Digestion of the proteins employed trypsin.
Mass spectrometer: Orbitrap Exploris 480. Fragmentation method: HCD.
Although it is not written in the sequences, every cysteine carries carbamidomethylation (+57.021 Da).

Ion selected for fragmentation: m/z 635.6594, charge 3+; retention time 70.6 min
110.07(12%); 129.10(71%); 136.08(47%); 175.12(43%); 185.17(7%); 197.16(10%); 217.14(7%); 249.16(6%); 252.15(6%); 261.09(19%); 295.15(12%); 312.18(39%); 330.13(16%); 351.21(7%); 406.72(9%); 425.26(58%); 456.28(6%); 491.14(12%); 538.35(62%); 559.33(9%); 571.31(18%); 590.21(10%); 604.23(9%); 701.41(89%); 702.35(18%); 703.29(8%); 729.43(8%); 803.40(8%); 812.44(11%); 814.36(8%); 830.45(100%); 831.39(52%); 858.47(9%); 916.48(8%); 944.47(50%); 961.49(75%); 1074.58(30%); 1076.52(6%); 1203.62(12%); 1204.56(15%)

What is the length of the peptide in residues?
Its length is 15 residues.

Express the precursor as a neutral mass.
By the relation M = (m/z − 1.00728) × 3, M is 1903.956 Da.

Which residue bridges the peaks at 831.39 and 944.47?
The observed gap, 113.08, agrees with the residue mass of leucine or isoleucine (L/I), 113.08.

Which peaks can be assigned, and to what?
y1 at 175.12, y2 at 312.18, y3 at 425.26, y4 at 538.35, y5 at 701.41, y5++ at 351.21, y6 at 830.45, y7 at 961.49, y8 at 1074.58, y9 at 1203.62, b4 at 456.28, b5 at 571.31, b6 at 702.35, b7 at 831.39, b8 at 944.47, b10 at 1204.56, y2-NH3 at 295.15, y6-H2O at 812.44, y6-H2O++ at 406.72, b7-NH3 at 814.36, a7 at 803.40, a8 at 916.48, int ME at 261.09, int VDD at 330.13, int DDME at 491.14, imm(H) at 110.07, imm(Y) at 136.08

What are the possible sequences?
KIVDDMELMEYLIHR
Certainty: 0.99
Other candidates: none

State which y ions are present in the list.
y1, y2, y3, y4, y5, y6, y7, y8 and y9.

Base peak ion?
Peak at m/z 830.45, assigned y6: the last 6 residues (EYLIHR), charge 1+.

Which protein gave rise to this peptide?
PceT protein (pceT, Q6EXA6), residues 215 to 229; number of other genes with the same peptide: 1.